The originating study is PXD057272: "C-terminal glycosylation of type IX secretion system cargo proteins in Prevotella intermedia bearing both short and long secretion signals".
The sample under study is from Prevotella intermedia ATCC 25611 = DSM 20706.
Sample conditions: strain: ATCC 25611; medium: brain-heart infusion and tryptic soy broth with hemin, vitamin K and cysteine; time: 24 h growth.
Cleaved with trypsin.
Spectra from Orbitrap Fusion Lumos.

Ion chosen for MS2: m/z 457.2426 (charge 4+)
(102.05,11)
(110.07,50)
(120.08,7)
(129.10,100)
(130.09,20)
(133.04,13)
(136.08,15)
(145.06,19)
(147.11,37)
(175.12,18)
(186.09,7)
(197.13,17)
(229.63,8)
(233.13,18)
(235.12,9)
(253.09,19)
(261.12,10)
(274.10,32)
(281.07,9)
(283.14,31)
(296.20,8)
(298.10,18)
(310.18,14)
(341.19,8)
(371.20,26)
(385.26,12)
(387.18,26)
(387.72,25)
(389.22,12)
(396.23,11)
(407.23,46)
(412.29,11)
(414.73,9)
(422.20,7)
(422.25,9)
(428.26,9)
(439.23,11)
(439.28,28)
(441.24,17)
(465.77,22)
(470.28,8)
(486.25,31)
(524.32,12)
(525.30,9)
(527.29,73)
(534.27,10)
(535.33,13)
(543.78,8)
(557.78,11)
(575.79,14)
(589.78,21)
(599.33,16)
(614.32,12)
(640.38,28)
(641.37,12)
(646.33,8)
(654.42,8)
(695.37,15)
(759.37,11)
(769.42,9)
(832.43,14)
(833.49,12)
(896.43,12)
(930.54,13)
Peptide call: (+42.01)-RGMVLC(+57.02)HPGQIKPYK
Confidence: 0.80
Measured neutral mass: 1824.941 Da
Marked peaks: 129.10 [y1-H2O] | 110.07 [imm(H)] | 407.23 [y3] | 147.11 [y1] | 283.14 [int(PGQ)] | 486.25 [b4] | 387.18 [b3] | 465.77 [y8++] | 589.78 [b10++] | 130.09 [y1-NH3] | 599.33 [b5] | 136.08 [imm(Y)] | 310.18 [y2] | 930.54 [y8] | 535.33 [y4] | 133.04 [imm(C(cam))] | 896.43 [b7] | 833.49 [y7] | 614.32 [y10++] | 389.22 [y3-H2O] | 524.32 [int(PGQIK)] | 759.37 [b6] | 396.23 [int(PGQI)] | 235.12 [b4-NH3++] | 646.33 [b11++]